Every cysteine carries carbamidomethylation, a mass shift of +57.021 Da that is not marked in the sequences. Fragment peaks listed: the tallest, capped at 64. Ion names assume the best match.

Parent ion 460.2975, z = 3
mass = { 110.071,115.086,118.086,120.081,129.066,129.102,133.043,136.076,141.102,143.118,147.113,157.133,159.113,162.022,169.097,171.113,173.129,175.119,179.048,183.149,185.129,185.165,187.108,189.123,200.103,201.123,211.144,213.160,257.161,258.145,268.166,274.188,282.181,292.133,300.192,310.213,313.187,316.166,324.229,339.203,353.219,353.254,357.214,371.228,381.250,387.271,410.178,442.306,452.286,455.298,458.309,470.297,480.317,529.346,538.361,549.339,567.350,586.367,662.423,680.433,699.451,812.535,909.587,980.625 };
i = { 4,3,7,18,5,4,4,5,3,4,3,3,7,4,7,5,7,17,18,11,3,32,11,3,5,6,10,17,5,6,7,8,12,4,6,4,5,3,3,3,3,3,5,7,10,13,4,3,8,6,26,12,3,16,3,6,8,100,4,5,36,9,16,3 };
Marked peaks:
175.119	y1 +R
274.188	y2 +V
387.271	y3 +I
458.309	y4 +A
529.346	y5 +A
586.367	y6 +G
699.451	y7 +L
812.535	y8 +L
909.587	y9 +P
455.298	y9++
980.625	y10 +A
213.160	b2 +VL
300.192	b3 +S
470.297	b5 +VA
567.350	b6 +P
680.433	b7 +L
257.161	y2-NH3
282.181	b3-H2O
381.250	b4-H2O
452.286	b5-H2O
549.339	b6-H2O
662.423	b7-H2O
185.165	a2
442.306	a5
129.066	GA internal
141.102	AP-CO internal
143.118	VA-CO internal
157.133	AI-CO internal
159.113	SV-CO internal
169.097	AP internal
171.113	VA internal
173.129	LS-CO internal
183.149	PL-CO internal
185.129	AI internal
187.108	SV internal
200.103	GAA internal
201.123	LS internal
211.144	PL internal
258.145	SVA internal
268.166	VAP internal
313.187	LGAA internal
324.229	PLL internal
371.228	LSVA internal
Ranked matches:
1. VLSVAPLLGAAIVR [99%]
Mods: none
Chemical formula: C64H115N17O16
Monoisotopic mass: 1377.8708 Da
Error: -0.1 ppm
Matched intensity: 82%
Cleavages seen: 12 of 13
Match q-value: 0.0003
Observed mass: 1377.871 Da

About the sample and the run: Protease: trypsin. The fragmentation method was HCD, and the measurements were made on Orbitrap Exploris 480.